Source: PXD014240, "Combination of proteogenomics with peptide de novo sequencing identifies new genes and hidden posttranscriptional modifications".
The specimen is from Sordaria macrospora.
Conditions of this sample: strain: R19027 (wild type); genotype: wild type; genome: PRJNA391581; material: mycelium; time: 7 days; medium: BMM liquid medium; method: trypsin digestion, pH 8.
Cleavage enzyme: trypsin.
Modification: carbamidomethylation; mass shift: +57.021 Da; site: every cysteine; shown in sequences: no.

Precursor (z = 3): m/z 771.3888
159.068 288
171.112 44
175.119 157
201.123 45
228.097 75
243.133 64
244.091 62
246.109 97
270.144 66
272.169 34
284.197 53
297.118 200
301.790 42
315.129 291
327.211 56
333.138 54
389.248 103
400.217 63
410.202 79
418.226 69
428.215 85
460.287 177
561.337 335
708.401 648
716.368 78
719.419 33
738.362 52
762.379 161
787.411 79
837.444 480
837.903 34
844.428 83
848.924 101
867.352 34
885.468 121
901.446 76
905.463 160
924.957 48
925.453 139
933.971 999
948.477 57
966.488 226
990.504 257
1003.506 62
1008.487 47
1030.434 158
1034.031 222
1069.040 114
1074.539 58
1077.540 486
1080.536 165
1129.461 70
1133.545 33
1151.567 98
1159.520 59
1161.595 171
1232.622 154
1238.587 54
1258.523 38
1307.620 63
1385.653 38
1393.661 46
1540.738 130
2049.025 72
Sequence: SASSIGIRPYEANEEFTATIR - almost certain
Mods: none
Molecular formula: C100H158N28O35
Precursor error: +0.1 ppm
Bond coverage: 16 of 20
Protein match: Uncharacterized protein (SMACR_03336, A0A8S8ZG01)
Species: Sordaria macrospora
Residues whose order the peaks leave open: S1-A2, P9-E11, T19-I20
Labelled peaks: internal IG at 171.112; y1 at 175.119; internal SI at 201.123; b3-H2O at 228.097; internal NE at 244.091; b3 at 246.109; y5-H2O++ at 272.169; internal IGI at 284.197; b4-H2O at 315.129; b4 at 333.138; y3 at 389.248; b5-H2O at 428.215; y4 at 460.287; y5 at 561.337; y6 at 708.401; b14++ at 738.362; y7 at 837.444; y14++ at 848.924; y15++ at 905.463; y16-H2O++ at 924.957; y16-NH3++ at 925.453; y16++ at 933.971; y8-H2O at 948.477; y8 at 966.488; y17++ at 990.504; y18++ at 1034.031; y19-NH3++ at 1069.040; y19++ at 1077.540; y9 at 1080.536; y10-H2O at 1133.545; y10 at 1151.567; b11 at 1161.595; b12 at 1232.622; y13 at 1540.738; y18-H2O at 2049.025